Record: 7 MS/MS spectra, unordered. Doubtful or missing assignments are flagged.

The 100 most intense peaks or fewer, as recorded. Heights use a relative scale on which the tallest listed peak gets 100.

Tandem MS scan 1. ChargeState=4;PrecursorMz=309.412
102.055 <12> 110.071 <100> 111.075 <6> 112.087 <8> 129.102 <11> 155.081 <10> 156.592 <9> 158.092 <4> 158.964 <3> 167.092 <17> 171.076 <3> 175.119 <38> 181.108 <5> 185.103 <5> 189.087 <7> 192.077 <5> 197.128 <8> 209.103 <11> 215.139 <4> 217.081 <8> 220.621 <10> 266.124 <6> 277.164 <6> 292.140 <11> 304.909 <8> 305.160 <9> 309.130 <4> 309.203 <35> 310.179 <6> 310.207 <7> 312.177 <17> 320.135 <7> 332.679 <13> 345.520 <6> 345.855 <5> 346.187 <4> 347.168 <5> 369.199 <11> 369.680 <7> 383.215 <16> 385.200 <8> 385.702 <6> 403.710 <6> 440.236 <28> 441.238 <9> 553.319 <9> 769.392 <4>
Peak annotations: 175.119 y1+, 369.199 y2+, 185.103 y2++, 440.236 y3+, 220.621 y3++, 553.319 y4+, 277.164 y4++, 769.392 y6+, 385.200 y6++, 345.520 y8+++, 158.092 y1-NH3+, 332.679 y5-H2O++, 320.135 b3-H2O+, 102.055 a1+, 304.909 parent-H2O++++, 181.108 int(AH-CO), 189.087 int(SE-CO), 209.103 int(AH), 217.081 int(SE), 266.124 int(AH(+57.02)), 110.071 immonium H, 112.087 immonium R-NH3, 111.075 immonium H iso1, 305.160 parent-H2O++++ iso1, 345.855 y8+++ iso1, 346.187 y8+++ iso2, 385.702 y6++ iso1, 441.238 y3+ iso1
Rank 1: EAHKSEIAH(+57.02)R
Assignment confidence: 70%
Other contenders: another sequence or form, probability 30%

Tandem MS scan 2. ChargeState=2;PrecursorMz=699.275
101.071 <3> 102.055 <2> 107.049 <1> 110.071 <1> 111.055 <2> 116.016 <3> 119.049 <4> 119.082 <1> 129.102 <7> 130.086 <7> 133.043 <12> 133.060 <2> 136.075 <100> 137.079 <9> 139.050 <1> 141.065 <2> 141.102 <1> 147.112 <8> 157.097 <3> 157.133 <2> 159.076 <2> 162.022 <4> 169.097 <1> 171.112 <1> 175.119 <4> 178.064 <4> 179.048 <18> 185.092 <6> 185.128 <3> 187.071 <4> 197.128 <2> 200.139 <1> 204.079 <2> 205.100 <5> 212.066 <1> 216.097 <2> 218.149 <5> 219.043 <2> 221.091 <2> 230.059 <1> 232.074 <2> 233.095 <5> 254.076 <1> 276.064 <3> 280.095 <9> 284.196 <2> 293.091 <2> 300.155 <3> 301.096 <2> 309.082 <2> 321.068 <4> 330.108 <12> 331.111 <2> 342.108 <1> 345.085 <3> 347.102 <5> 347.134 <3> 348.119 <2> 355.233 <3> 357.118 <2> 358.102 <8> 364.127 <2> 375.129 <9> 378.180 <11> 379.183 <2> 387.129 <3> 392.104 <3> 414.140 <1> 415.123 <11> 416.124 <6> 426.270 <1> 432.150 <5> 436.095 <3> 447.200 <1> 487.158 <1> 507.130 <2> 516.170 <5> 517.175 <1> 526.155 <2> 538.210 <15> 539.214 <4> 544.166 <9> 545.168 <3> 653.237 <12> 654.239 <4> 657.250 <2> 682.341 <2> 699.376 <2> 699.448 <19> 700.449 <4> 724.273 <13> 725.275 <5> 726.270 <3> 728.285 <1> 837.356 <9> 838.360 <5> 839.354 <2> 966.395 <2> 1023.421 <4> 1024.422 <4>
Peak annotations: 147.112 y1+, 218.149 y2+, 378.180 y3+, 538.210 y4+, 653.237 y5+, 724.273 y6+, 837.356 y7+, 966.395 y8+, 1023.421 y9+, 212.066 b2+, 375.129 b3+, 432.150 b4+, 129.102 y1-H2O+, 130.086 y1-NH3+, 200.139 y2-H2O+, 357.118 b3-H2O+, 358.102 b3-NH3+, 414.140 b4-H2O+, 415.123 b4-NH3+, 544.166 b5-NH3+, 657.250 b6-NH3+, 728.285 b7-NH3+, 347.134 a3+, 157.133 int(LA-CO), 159.076 int(GE-CO), 185.128 int(LA), 187.071 int(GE), 204.079 int(C(+57.02)A-CO), 221.091 int(YG), 232.074 int(C(+57.02)A), 276.064 int(DC(+57.02)), 300.155 int(GEL), 321.068 int(C(+57.02)C(+57.02)), 347.102 int(ADC(+57.02)), 392.104 int(C(+57.02)C(+57.02)A), 436.095 int(DC(+57.02)C(+57.02)), 507.130 int(ADC(+57.02)C(+57.02)), 102.055 immonium E, 133.043 immonium C(cam), 136.075 immonium Y, 137.079 immonium Y iso1, 379.183 y3+ iso1, 416.124 b4-NH3+ iso1, 539.214 y4+ iso1, 545.168 b5-NH3+ iso1, 654.239 y5+ iso1, 725.275 y6+ iso1, 838.360 y7+ iso1, 1024.422 y9+ iso1
Rank 1: D(-18.01)NYGELADC(+57.02)C(+57.02)AK
Assignment confidence: 85%
Other contenders: another sequence or form, probability 15%
Formula: C56H84N16O22S2
Intensity explained: 67%
Cleavages seen: 10 of 11
Source protein: Albumin (Alb, P02770)
Taxon: Rattus norvegicus

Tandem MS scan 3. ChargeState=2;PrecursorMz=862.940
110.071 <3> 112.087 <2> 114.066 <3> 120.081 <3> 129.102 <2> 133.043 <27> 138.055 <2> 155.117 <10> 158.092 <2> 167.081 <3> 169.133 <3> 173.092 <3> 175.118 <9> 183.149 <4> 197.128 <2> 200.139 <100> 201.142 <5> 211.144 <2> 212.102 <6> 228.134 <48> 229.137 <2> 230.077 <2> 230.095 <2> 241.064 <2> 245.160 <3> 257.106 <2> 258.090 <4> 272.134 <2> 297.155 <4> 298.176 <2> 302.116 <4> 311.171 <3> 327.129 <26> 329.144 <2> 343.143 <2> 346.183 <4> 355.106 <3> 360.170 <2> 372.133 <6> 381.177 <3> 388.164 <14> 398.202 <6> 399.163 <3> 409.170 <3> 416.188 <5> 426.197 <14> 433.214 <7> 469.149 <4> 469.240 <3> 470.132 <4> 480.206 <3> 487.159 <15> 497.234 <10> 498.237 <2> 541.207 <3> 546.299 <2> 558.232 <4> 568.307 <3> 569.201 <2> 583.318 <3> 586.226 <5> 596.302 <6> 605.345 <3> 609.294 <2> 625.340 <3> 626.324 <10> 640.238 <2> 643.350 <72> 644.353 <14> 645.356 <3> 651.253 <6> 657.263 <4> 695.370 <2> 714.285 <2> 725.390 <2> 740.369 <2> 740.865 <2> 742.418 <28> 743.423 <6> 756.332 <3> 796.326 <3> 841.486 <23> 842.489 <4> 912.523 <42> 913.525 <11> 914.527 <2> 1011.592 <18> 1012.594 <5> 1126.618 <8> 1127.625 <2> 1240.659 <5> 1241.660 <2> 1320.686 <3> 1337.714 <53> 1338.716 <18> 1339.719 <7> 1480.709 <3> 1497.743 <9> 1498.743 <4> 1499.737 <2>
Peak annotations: 175.118 y1+, 346.183 y3+, 433.214 y4+, 546.299 y5+, 643.350 y6+, 742.418 y7+, 841.486 y8+, 912.523 y9+, 1011.592 y10+, 1126.618 y11+, 1240.659 y12+, 1337.714 y13+, 1497.743 y14+, 228.134 b2+, 388.164 b3+, 714.285 b6+, 158.092 y1-NH3+, 272.134 y2-NH3+, 416.188 y4-NH3+, 625.340 y6-H2O+, 626.324 y6-NH3+, 725.390 y7-NH3+, 1320.686 y13-NH3+, 1480.709 y14-NH3+, 740.369 y14-H2O++, 796.326 b7-NH3+, 200.139 a2+, 360.170 a3+, 169.133 int(VP-CO), 183.149 int(PI-CO), 197.128 int(VP), 211.144 int(PI), 212.102 int(PN), 230.077 int(ND), 230.095 int(C(+57.02)P-CO), 258.090 int(C(+57.02)P), 298.176 int(PIS), 327.129 int(PND), 329.144 int(NDV), 372.133 int(C(+57.02)PN), 426.197 int(PNDV), 469.240 int(PISGN), 487.159 int(C(+57.02)PND), 497.234 int(PNDVA), 596.302 int(PNDVAV), 112.087 immonium R-NH3, 133.043 immonium C(cam), 201.142 a2+ iso1, 229.137 b2+ iso1, 498.237 int(PNDVA) iso1, 644.353 y6+ iso1, 645.356 y6+ iso2, 740.865 y14-H2O++ iso1, 743.423 y7+ iso1, 842.489 y8+ iso1, 913.525 y9+ iso1, 914.527 y9+ iso2, 1012.594 y10+ iso1, 1127.625 y11+ iso1, 1241.660 y12+ iso1, 1338.716 y13+ iso1, 1339.719 y13+ iso2, 1498.743 y14+ iso1, 1499.737 y14+ iso2
Rank 1: (+57.02)-GIC(+57.02)PNDVAVVPISGNR
Assignment confidence: 75%
Other contenders: another sequence or form, probability 25%

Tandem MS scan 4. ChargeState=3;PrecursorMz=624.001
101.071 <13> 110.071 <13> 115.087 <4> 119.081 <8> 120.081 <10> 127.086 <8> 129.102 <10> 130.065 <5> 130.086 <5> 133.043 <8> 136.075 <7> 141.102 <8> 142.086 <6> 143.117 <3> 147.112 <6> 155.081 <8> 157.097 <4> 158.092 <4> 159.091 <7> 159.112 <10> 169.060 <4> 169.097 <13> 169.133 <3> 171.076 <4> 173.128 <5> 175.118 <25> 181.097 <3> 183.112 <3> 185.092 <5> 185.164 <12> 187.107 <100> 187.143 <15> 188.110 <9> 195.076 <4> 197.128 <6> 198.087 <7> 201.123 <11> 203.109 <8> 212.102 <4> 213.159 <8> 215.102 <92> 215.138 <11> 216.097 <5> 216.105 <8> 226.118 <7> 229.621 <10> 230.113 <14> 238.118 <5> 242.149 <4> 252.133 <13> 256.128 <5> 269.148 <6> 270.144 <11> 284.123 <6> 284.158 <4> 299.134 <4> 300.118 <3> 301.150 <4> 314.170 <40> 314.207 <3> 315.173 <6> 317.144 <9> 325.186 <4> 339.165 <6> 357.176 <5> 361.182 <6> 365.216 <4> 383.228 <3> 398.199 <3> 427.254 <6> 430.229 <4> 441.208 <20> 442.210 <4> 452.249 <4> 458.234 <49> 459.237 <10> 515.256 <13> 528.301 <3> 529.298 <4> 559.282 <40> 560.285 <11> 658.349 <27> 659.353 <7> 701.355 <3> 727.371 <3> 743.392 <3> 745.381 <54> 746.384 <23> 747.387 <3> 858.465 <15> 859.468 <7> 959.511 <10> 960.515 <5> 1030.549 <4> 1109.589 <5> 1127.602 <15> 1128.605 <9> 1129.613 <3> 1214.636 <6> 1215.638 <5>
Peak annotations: 175.118 y1+, 361.182 y3+, 181.097 y3++, 458.234 y4+, 229.621 y4++, 559.282 y5+, 658.349 y6+, 745.381 y7+, 858.465 y8+, 959.511 y9+, 1030.549 y10+, 1127.602 y11+, 1214.636 y12+, 215.102 b2+, 314.170 b3+, 427.254 b4+, 528.301 b5+, 743.392 b7+, 158.092 y1-NH3+, 441.208 y4-NH3+, 727.371 y7-H2O+, 1109.589 y11-H2O+, 187.107 a2+, 127.086 int(PG-CO), 141.102 int(PA-CO), 155.081 int(PG), 157.097 int(SP-CO), 169.097 int(PA), 173.128 int(LS-CO), 183.112 int(LS-H2O), 185.092 int(SP), 185.164 int(VL-CO), 187.143 int(LT-CO), 197.128 int(LT-H2O), 198.087 int(QS-H2O), 201.123 int(LS), 212.102 int(TQ-H2O), 213.159 int(VL), 215.138 int(LT), 216.097 int(QS), 230.113 int(TQ), 238.118 int(SPA-H2O), 252.133 int(PAT-H2O), 256.128 int(SPA), 270.144 int(PAT), 284.123 int(PGE), 299.134 int(TQS-H2O), 314.207 int(VLT), 317.144 int(TQS), 357.176 int(SPAT), 383.228 int(PATL), 430.229 int(LTQS), 101.071 immonium Q, 188.110 a2+ iso1, 216.105 b2+ iso1, 315.173 b3+ iso1, 442.210 y4-NH3+ iso1, 459.237 y4+ iso1, 560.285 y5+ iso1, 659.353 y6+ iso1, 746.384 y7+ iso1, 747.387 y7+ iso2, 859.468 y8+ iso1, 960.515 y9+ iso1, 1128.605 y11+ iso1, 1129.613 y11+ iso2, 1215.638 y12+ iso1
Rank 1: DVVLTQSPATLSVTPGER
Assignment confidence: 99%
Other contenders: nothing close
Formula: C80H136N22O29
Intensity explained: 82%
Cleavages seen: 15 of 17
Source protein: Ig-like domain-containing protein (ENSRNOG00000064789, A0A8I6AHF2)
Taxon: Rattus norvegicus

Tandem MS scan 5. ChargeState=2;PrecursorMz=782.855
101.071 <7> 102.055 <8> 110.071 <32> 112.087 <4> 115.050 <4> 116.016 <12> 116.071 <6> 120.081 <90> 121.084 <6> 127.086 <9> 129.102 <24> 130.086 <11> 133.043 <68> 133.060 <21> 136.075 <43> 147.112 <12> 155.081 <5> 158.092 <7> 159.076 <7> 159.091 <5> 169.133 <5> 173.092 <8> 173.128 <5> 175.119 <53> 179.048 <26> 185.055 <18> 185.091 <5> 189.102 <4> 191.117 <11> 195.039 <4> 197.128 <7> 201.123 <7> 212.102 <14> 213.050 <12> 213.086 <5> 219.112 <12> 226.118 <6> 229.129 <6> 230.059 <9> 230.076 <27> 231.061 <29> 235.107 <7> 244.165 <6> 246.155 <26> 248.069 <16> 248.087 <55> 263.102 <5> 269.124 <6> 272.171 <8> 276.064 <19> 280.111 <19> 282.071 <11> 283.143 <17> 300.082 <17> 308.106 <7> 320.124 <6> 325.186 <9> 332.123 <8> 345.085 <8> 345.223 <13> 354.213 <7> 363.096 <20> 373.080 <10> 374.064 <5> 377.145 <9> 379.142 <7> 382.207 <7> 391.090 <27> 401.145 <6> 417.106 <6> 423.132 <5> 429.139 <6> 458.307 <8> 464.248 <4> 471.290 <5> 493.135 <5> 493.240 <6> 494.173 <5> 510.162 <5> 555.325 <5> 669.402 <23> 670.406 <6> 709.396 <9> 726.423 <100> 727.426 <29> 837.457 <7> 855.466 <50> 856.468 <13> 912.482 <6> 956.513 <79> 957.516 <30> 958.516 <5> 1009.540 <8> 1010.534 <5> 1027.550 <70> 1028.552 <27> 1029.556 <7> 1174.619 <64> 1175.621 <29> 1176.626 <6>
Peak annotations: 175.119 y1+, 246.155 y2+, 345.223 y3+, 458.307 y4+, 669.402 y6+, 726.423 y7+, 855.466 y8+, 956.513 y9+, 1027.550 y10+, 1174.619 y11+, 231.061 b2+, 391.090 b3+, 158.092 y1-NH3+, 229.129 y2-NH3+, 555.325 y5-NH3+, 709.396 y7-NH3+, 837.457 y8-H2O+, 1009.540 y10-H2O+, 213.050 b2-H2O+, 373.080 b3-H2O+, 374.064 b3-NH3+, 363.096 a3+, 127.086 int(GP-CO), 155.081 int(GP), 173.092 int(AT), 191.117 int(FA-CO), 212.102 int(PN), 219.112 int(FA), 248.069 int(N(+0.98)C(+57.02)-CO), 269.124 int(GPN), 276.064 int(N(+0.98)C(+57.02)), 280.111 int(C(+57.02)F-CO), 308.106 int(C(+57.02)F), 325.186 int(PNL), 379.142 int(C(+57.02)FA), 382.207 int(GPNL), 423.132 int(N(+0.98)C(+57.02)F), 102.055 immonium E, 112.087 immonium R-NH3, 120.081 immonium F, 133.043 immonium C(cam), 121.084 immonium F iso1, 670.406 y6+ iso1, 727.426 y7+ iso1, 856.468 y8+ iso1, 957.516 y9+ iso1, 958.516 y9+ iso2, 1028.552 y10+ iso1, 1029.556 y10+ iso2, 1175.621 y11+ iso1, 1176.626 y11+ iso2
Rank 1: DN(+0.98)C(+57.02)FATEGPNLVAR
Assignment confidence: 98%
Other contenders: nothing close
Formula: C65H101N19O24S
Intensity explained: 68%
Cleavages seen: 11 of 13
Source protein: Albumin (Alb, P02770)
Taxon: Rattus norvegicus

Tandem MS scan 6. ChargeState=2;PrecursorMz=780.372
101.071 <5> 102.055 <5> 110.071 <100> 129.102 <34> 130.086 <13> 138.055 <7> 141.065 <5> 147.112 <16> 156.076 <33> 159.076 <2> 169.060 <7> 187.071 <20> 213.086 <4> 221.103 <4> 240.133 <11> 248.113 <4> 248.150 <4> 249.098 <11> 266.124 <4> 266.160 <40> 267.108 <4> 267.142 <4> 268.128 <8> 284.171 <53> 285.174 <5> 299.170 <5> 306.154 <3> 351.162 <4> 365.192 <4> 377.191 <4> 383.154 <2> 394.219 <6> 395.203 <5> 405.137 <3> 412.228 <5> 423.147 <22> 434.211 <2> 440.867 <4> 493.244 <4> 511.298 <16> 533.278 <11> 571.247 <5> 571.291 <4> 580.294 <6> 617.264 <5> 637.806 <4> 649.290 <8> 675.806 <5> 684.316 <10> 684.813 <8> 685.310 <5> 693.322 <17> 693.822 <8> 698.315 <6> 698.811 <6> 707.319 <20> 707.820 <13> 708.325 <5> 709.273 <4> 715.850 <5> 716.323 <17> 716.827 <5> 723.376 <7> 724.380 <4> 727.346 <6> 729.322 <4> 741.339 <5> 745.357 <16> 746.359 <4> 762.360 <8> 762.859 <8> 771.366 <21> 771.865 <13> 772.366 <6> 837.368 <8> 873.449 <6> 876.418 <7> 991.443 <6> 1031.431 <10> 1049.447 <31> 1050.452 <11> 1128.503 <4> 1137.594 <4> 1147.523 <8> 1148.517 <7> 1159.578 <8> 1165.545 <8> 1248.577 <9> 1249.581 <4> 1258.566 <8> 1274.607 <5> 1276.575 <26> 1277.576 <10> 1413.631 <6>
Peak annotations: 147.112 y1+, 284.171 y2+, 412.228 y3+, 511.298 y4+, 723.376 y6+, 1137.594 y10+, 1274.607 y11+, 637.806 y11++, 715.850 y13++, 187.071 b2+, 423.147 b4+, 709.273 b7+, 837.368 b8+, 1049.447 b10+, 1276.575 b12+, 1413.631 b13+, 707.319 b13++, 129.102 y1-H2O+, 130.086 y1-NH3+, 266.160 y2-H2O+, 267.142 y2-NH3+, 394.219 y3-H2O+, 395.203 y3-NH3+, 169.060 b2-H2O+, 268.128 b3-H2O+, 405.137 b4-H2O+, 1031.431 b10-H2O+, 1258.566 b12-H2O+, 698.315 b13-H2O++, 102.055 a1+, 159.076 a2+, 1248.577 a12+, 771.366 parent-H2O++, 213.086 int(PD), 266.124 int(QH), 365.192 int(VQH), 101.071 immonium Q, 110.071 immonium H, 285.174 y2+ iso1, 698.811 b13-H2O++ iso1, 707.820 b13++ iso1, 708.325 b13++ iso2, 724.380 y6+ iso1, 771.865 parent-H2O++ iso1, 772.366 parent-H2O++ iso2, 1050.452 b10+ iso1, 1249.581 a12+ iso1, 1277.576 b12+ iso1
Rank 1: EGVDGTQKPDVQHK and a sodium ion in place of a proton (+21.982 Da), position not fixed by the fragments
Assignment confidence: 90%
Other contenders: nothing close
Source protein: Alpha-1B-glycoprotein (A1bg, Q9EPH1)
Taxon: Rattus norvegicus

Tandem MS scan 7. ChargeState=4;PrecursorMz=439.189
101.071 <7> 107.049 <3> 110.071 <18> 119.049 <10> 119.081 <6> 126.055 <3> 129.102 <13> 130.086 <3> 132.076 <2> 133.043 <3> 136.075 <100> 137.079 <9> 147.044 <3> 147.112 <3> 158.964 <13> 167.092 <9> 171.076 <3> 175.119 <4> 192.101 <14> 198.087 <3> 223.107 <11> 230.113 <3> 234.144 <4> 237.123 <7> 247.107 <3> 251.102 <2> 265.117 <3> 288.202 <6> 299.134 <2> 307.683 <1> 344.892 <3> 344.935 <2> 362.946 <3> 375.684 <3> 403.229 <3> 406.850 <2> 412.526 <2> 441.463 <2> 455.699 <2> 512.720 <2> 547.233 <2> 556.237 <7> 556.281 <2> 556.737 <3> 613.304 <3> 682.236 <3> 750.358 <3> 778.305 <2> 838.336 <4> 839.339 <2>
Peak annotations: 147.112 y1+, 234.144 y2+, 556.281 y4+, 613.304 y5+, 750.358 y6+, 375.684 y6++, 455.699 y7++, 512.720 y8++, 556.237 y9++, 265.117 b2+, 129.102 y1-H2O+, 130.086 y1-NH3+, 547.233 y9-H2O++, 247.107 b2-H2O+, 237.123 a2+, 223.107 int(SY-CO), 230.113 int(TQ), 251.102 int(SY), 101.071 immonium Q, 110.071 immonium H, 133.043 immonium C(cam), 136.075 immonium Y, 137.079 immonium Y iso1, 556.737 y9++ iso1
Rank 1: YTQSYSNC(+57.02)HGQH(+57.02)SK
Assignment confidence: 65%
Other contenders: YTQSYSNC(+57.02)H(+57.02)GQHSK, probability 5%; another sequence or form, probability 30%
Same sequence; the site is what is uncertain.

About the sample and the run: Sampled organism(s): Rattus norvegicus. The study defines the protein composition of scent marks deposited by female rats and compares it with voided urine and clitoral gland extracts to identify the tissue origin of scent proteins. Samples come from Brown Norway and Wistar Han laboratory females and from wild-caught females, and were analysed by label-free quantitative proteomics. Proteins were digested with trypsin.